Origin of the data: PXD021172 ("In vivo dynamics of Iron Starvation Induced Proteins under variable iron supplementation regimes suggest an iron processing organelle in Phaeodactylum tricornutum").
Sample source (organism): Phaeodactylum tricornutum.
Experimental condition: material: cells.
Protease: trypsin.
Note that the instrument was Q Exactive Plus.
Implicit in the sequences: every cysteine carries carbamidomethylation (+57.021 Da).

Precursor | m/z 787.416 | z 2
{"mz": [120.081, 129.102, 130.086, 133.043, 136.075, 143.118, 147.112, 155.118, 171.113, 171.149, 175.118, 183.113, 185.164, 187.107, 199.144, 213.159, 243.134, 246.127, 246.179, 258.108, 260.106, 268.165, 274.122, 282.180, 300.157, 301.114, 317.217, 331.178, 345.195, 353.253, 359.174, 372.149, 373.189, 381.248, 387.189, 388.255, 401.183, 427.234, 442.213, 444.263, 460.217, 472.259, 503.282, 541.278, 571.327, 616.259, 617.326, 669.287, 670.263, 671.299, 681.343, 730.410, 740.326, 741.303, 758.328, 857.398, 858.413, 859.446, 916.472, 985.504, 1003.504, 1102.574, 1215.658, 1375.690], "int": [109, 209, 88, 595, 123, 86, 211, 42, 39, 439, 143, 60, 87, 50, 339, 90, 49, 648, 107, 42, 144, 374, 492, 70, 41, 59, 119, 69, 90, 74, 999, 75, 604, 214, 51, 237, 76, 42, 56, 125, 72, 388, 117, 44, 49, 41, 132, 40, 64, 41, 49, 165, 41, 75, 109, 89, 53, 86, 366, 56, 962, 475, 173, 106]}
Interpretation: VVCLVSGELNDAAVK - 0.99
Modified residues: only the fixed ones
Share of listed intensity explained: 80%
Backbone bonds with an ion: 13 of 14
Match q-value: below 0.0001
Protein: serine--tRNA ligase (PTTT1_LOCUS16383, A0A8J9TAC3)
Protein's organism: Phaeodactylum tricornutum
Observed mass: 1572.817 Da
Stretches of unproven order: none
Annotated peaks:
129.10 → y(1)-H2O
130.09 → y(1)-NH3
133.04 → immonium C(cam)
143.12 → int AV-CO
147.11 → y(1)
171.11 → int AV
171.15 → a(2)
185.16 → int LV-CO
187.11 → int VS
199.14 → b(2)
213.16 → int LV
243.13 → int EL
246.13 → int CL-CO
246.18 → y(2)
258.11 → int DAA
260.11 → int VC
274.12 → int CL
300.16 → int GEL
301.11 → int NDA
317.22 → y(3)
331.18 → a(3)
359.17 → b(3)
372.15 → int NDAA
373.19 → int VCL
387.19 → int SGEL
388.26 → y(4)
444.26 → a(4)
472.26 → b(4)
503.28 → y(5)
571.33 → b(5)
617.33 → y(6)
730.41 → y(7)
859.45 → y(8)
916.47 → y(9)
1003.50 → y(10)
1102.57 → y(11)
1215.66 → y(12)
1375.69 → y(13)